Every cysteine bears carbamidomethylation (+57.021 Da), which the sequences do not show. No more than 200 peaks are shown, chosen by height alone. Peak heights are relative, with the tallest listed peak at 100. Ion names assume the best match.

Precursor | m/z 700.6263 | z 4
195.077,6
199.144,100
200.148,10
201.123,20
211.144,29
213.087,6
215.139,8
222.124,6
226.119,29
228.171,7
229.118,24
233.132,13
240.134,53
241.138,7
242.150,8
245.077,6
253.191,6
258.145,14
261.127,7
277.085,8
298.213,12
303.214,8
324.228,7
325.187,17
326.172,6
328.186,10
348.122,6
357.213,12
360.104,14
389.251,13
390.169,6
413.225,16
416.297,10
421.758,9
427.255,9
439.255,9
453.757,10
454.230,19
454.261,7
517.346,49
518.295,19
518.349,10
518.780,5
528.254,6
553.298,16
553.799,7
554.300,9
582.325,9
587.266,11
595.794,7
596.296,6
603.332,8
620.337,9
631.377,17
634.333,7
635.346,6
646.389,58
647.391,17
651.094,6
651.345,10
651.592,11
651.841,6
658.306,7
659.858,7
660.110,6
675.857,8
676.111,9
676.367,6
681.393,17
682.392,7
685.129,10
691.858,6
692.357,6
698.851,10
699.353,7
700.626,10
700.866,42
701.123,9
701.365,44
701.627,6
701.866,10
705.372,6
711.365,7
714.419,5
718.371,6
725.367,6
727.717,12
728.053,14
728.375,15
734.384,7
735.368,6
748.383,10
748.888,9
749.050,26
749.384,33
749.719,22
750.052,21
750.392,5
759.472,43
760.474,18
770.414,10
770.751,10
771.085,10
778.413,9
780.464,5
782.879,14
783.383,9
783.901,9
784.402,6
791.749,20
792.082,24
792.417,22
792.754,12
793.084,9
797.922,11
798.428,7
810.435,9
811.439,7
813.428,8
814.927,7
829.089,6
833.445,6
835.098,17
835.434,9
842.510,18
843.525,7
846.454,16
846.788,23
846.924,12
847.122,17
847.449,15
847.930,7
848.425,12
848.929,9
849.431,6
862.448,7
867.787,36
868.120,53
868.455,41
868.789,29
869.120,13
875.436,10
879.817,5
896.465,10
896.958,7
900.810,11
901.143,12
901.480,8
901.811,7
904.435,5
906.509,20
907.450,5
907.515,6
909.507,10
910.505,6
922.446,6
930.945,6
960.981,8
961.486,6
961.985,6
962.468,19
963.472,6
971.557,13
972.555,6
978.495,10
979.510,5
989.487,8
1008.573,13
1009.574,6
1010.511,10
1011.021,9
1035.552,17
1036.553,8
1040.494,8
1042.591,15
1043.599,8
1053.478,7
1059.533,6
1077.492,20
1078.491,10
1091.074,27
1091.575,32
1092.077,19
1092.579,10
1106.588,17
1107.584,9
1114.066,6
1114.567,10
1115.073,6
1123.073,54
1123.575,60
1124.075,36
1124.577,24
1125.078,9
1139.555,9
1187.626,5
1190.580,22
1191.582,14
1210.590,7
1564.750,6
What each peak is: y(2) at 303.214; y(3) at 416.297; y(4) at 517.346; y(5) at 646.389; y(6) at 759.472; y(7) at 906.509; y(7)^2 at 453.757; y(8) at 1035.552; y(9) at 1106.588; y(10)^2 at 603.332; y(12)^2 at 725.367; y(13) at 1564.750; y(13)^2 at 782.879; y(14)^2 at 846.924; y(15)^2 at 896.465; y(16)^2 at 960.981; y(17)^2 at 1010.511; y(19)^2 at 1123.073; y(19)^3 at 749.050; y(20)^3 at 791.749; y(22)^3 at 867.787; y(22)^4 at 651.094; y(23)^3 at 900.810; y(23)^4 at 675.857; b(2) at 199.144; b(3) at 298.213; b(4) at 427.255; b(7) at 780.464; b(9) at 1008.573; b(14)^2 at 797.922; y(7)-CH4SO at 842.510; y(7)-CH4SO^2 at 421.758; y(8)-CH4SO at 971.557; y(9)-CH4SO at 1042.591; y(14)-CH4SO^2 at 814.927; y(19)-CH4SO^2 at 1091.074; y(19)-H2O^2 at 1114.066; y(19)-NH3^2 at 1114.567; parent^4 at 700.626; internal PQV at 325.187; internal VVE at 328.186; internal AEM(ox) at 348.122; internal VEK at 357.213; internal DED at 360.104; internal EM(ox)L at 390.169; internal PQVE at 454.230; internal PQVEV at 553.298; internal PQVEVK at 681.393; b(2)+i at 200.148; y(7)^2+i at 454.261; y(4)+i at 518.349; internal PQVEV+i at 554.300; y(5)+i at 647.391; y(22)^4+i at 651.345; y(22)^4+2i at 651.592; y(22)^4+3i at 651.841; y(23)^4+i at 676.111; y(23)^4+2i at 676.367; internal PQVEVK+i at 682.392; y(19)^3+i at 749.384; y(19)^3+2i at 749.719; y(19)^3+3i at 750.052; y(6)+i at 760.474; y(13)^2+i at 783.383; y(20)^3+i at 792.082; y(20)^3+2i at 792.417; y(20)^3+3i at 792.754; b(14)^2+i at 798.428; y(22)^3+i at 868.120; y(22)^3+2i at 868.455; y(22)^3+3i at 868.789; y(23)^3+i at 901.143; y(23)^3+2i at 901.480; y(23)^3+3i at 901.811; y(7)+i at 907.515; y(16)^2+i at 961.486; y(16)^2+2i at 961.985; y(8)-CH4SO+i at 972.555; b(9)+i at 1009.574; y(17)^2+i at 1011.021; y(8)+i at 1036.553; y(9)-CH4SO+i at 1043.599; y(19)-CH4SO^2+i at 1091.575; y(19)-CH4SO^2+2i at 1092.077; y(19)-CH4SO^2+3i at 1092.579; y(9)+i at 1107.584; y(19)-NH3^2+i at 1115.073; y(19)^2+i at 1123.575; y(19)^2+2i at 1124.075; y(19)^2+3i at 1124.577
Candidates, best first:
* VVVEKPQVEVKDEDVAEM(ox)LETLRK | 0.99
Modifications: oxidation on M18
Elemental formula: C121H207N31O42S
Explained intensity: 57%
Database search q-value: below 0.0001
Neutral mass: 2798.476 Da

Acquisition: Biological source: Aliivibrio salmonicida LFI1238. Sample conditions: strain: LFI1238; medium: minimal medium with 1% beta-chitin as sole carbon source; time: mid-exponential phase. enzyme=trypsin. Acquisition details: instrument Q Exactive, fragmentation HCD.